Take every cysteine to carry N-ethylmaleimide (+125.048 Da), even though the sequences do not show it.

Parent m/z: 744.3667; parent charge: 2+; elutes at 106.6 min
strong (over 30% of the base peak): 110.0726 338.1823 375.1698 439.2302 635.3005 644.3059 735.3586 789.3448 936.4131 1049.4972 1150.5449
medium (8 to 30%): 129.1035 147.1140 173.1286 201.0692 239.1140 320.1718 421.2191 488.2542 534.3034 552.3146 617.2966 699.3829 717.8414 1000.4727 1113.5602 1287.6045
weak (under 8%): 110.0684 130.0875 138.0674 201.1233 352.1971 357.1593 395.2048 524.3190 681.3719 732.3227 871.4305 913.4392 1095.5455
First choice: SLHTLFGDELCK
Estimated probability: 0.99
PTMs: only the fixed ones
Molecular formula: C66H102N16O21S
Precursor mass error: +4.2 ppm
Backbone bonds with an ion: 10 of 11
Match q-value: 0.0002
Source protein: Albumin (ALB, P02769)
Location: 89-100
Precursor neutral mass: 1486.719 Da
Residues the ladder does not order: S1-L2
Matched peaks: y_1 +K at 147.1140; y_2 +C at 375.1698; y_3 +L at 488.2542; y_4 +E at 617.2966; y_5 +D at 732.3227; y_6 +G at 789.3448; y_7 +F at 936.4131; y_8 +L at 1049.4972; y_9 +T at 1150.5449; y_10 +H at 1287.6045; y_10^2 at 644.3059; b_2 +SL at 201.1233; b_3 +H at 338.1823; b_4 +T at 439.2302; b_5 +L at 552.3146; b_6 +F at 699.3829; b_8 +GD at 871.4305; b_9 +E at 1000.4727; b_10 +L at 1113.5602; y_1-H2O at 129.1035; y_1-NH3 at 130.0875; y_2-H2O at 357.1593; y_10-H2O^2 at 635.3005; b_3-H2O at 320.1718; b_4-H2O at 421.2191; b_5-H2O at 534.3034; b_6-H2O at 681.3719; b_10-H2O at 1095.5455; a_2 at 173.1286; a_5 at 524.3190; precursor-H2O^2 at 735.3586; int(HT) at 239.1140; int(LHT) at 352.1971; Imm-H at 110.0726

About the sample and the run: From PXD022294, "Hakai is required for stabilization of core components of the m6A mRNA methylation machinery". Biological source: Drosophila melanogaster. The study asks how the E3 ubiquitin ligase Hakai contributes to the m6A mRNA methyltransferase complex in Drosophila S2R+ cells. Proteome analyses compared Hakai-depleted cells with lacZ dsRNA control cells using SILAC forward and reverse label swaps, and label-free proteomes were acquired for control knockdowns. Sample conditions: strain: S2R+; material: cells; silac mix: Hakai knockdown (heavy) vs lacZ control knockdown (light), forward. Digestion was done with trypsin. Fragmentation was carried out by HCD, with Q Exactive Plus as the instrument.